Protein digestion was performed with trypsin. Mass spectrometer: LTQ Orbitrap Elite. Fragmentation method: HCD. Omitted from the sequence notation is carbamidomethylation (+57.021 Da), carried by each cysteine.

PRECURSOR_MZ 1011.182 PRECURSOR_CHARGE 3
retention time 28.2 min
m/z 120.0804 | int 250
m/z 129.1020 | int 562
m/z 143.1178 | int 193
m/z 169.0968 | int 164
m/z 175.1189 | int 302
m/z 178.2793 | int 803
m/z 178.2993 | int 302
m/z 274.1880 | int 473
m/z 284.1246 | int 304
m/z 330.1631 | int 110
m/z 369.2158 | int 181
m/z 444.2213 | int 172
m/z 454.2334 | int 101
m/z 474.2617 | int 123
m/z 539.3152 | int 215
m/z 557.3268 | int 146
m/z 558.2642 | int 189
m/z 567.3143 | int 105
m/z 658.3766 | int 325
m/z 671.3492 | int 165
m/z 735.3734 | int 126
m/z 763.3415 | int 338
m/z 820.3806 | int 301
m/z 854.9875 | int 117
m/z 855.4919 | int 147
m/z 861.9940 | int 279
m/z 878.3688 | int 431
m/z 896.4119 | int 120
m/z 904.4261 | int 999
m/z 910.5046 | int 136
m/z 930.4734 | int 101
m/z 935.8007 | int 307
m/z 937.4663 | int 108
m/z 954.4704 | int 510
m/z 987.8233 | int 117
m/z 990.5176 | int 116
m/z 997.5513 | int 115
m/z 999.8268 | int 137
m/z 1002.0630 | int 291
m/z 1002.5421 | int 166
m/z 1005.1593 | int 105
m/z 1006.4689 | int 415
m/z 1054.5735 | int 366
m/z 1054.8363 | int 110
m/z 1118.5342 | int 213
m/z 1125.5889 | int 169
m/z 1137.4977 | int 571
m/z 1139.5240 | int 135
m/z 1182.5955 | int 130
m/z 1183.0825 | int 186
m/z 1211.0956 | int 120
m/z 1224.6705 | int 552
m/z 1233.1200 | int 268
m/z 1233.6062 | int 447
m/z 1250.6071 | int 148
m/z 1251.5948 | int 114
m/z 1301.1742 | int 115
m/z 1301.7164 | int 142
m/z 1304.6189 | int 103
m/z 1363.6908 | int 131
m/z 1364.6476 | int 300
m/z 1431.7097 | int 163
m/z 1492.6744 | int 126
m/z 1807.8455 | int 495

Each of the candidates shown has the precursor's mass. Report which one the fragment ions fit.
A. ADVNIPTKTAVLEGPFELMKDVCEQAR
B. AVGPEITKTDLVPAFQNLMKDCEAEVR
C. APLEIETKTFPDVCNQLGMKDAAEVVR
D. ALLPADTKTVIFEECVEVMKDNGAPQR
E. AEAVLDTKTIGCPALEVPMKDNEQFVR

B
b and y ions matched in the spectrum: 1 for A, 19 for B, 3 for C, 1 for D and 2 for E.

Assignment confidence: high, 99%
Peak labels:
immonium F	120.08
a_2+	143.12
int(PA)	169.10
y_1+	175.12
y_2+	274.19
int(GPE)	284.12
int(PAFQ)	444.22
b_5+	454.23
y_4+	474.26
a_6+	539.32
int(PAFQN)	558.26
b_6+	567.31
int(PAFQNL)	671.35
y_6+	763.34
y_13++	820.38
y_7+	878.37
y_15++	904.43
p-H2O+++	1005.16
y_8+	1006.47
y_19++	1118.53
y_9+	1137.50
y_20++	1182.60
b_12+	1224.67
y_21++	1233.12
y_10+	1250.61
y_11+	1364.65
y_12+	1492.67
y_15+	1807.85